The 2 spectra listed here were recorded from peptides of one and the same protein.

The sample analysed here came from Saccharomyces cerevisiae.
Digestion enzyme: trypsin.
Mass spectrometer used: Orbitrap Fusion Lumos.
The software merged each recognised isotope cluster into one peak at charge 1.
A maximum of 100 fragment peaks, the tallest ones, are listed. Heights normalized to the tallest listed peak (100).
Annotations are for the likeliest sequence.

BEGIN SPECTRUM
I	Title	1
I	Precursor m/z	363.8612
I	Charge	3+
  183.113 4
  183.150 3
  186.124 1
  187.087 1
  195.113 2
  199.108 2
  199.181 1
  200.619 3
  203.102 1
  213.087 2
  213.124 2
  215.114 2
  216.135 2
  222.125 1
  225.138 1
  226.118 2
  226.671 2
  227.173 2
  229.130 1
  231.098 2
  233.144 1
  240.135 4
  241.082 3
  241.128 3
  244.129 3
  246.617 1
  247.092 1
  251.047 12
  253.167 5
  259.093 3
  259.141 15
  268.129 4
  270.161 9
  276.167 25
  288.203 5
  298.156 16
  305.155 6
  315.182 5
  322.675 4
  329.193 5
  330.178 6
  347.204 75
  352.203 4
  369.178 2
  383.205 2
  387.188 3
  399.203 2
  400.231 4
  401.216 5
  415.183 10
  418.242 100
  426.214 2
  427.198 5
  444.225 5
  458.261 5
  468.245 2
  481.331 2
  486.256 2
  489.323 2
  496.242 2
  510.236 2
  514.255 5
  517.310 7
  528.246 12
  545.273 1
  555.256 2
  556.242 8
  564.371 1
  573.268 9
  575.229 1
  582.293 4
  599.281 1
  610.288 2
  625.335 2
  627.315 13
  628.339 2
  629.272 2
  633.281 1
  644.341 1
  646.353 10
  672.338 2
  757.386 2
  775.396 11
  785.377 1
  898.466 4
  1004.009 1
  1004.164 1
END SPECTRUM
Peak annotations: 276.167 is y2 | 347.204 is y3 | 418.242 is y4 | 517.310 is y5 | 646.353 is y6 | 775.396 is y7 | 315.182 is b2 | 444.225 is b3 | 573.268 is b4 | 672.338 is b5 | 259.141 is y2-NH3 | 329.193 is y3-H2O | 330.178 is y3-NH3 | 400.231 is y4-H2O | 401.216 is y4-NH3 | 200.619 is y4-H2O++ | 628.339 is y6-H2O | 757.386 is y7-H2O | 298.156 is b2-NH3 | 426.214 is b3-H2O | 427.198 is b3-NH3 | 555.256 is b4-H2O | 556.242 is b4-NH3 | 545.273 is a4 | 644.341 is a5 | 226.118 is internal-AAT-H2O | 231.098 is internal-EE-CO | 241.082 is internal-EE-H2O | 244.129 is internal-AAT | 259.093 is internal-EE | 369.178 is internal-KEE-H2O | 387.188 is internal-KEE | 486.256 is internal-KEEV
Leading candidate: WKEEVAATR
Conf.: confident, 99%
Other contenders: none found

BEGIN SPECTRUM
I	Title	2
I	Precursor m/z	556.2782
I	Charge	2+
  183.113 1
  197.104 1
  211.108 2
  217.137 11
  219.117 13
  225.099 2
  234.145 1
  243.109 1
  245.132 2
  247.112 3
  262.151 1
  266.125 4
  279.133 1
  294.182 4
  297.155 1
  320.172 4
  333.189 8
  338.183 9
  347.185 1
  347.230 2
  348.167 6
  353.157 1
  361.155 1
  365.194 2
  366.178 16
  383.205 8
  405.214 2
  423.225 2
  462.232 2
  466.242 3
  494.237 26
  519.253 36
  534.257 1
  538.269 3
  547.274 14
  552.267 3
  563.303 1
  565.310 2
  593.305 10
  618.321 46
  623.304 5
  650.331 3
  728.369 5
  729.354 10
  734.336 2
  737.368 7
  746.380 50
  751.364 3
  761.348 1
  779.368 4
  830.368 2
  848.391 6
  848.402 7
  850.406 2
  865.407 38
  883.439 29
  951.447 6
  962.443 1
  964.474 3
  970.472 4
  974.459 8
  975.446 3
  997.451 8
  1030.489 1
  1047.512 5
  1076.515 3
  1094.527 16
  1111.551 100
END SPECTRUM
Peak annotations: 262.151 is y2 | 333.189 is y3 | 462.232 is y4 | 519.253 is y5 | 618.321 is y6 | 746.380 is y7 | 883.439 is y8 | 970.472 is y9 | 366.178 is b3 | 494.237 is b4 | 593.305 is b5 | 297.155 is b5++ | 650.331 is b6 | 779.368 is b7 | 850.406 is b8 | 728.369 is y7-H2O | 729.354 is y7-NH3 | 211.108 is b2-H2O | 348.167 is b3-H2O | 338.183 is a3 | 466.242 is a4 | 565.310 is a5 | 547.274 is precursor-H2O++ | 1111.551 is precursor | 197.104 is internal-SH-CO | 225.099 is internal-SH | 266.125 is internal-HQ | 353.157 is internal-SHQ | 365.194 is internal-HQV
Leading candidate: (+27.99)-LSHQVGEASR
Conf.: fairly confident, 85%
Other contenders: something unlisted (doubtful, 15%)

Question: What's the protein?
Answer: Acetyl-CoA carboxylase (ACC1, Q00955).